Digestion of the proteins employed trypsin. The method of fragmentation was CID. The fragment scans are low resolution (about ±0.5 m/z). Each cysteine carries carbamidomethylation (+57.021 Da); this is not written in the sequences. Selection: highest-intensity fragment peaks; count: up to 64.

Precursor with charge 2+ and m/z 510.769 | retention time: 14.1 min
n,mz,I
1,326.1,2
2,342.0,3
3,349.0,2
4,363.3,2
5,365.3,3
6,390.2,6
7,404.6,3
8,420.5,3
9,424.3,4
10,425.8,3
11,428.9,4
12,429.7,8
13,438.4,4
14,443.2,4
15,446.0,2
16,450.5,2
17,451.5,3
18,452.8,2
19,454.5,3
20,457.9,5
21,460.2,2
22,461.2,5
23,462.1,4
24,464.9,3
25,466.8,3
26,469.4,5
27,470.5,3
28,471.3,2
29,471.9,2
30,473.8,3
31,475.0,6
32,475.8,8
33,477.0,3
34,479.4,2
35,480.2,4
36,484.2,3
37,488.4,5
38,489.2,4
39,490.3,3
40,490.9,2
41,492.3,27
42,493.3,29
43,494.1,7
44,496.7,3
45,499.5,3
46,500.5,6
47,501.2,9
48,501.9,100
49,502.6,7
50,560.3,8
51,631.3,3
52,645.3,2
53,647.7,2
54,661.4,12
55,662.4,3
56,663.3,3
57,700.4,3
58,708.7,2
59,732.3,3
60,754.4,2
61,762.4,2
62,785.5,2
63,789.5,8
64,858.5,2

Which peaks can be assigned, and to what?
390.2 [y4], 489.2 [y5], 560.3 [y6], 661.4 [y7], 789.5 [y9], 461.2 [b6], 631.3 [b8], 858.5 [y10-H2O], 342.0 [b5-H2O], 443.2 [b6-H2O], 501.9 [prec-H2O^2], 662.4 [y7 isotope]

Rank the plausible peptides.
#1 SGSGATAVTAAK (prob. 99%)

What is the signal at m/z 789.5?
Assignment for m/z 789.5: y9, i.e. the last 9 residues (GATAVTAAK), charge 1+.

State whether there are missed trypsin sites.
No.

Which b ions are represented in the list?
b6 and b8.

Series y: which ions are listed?
y4, y5, y6, y7 and y9.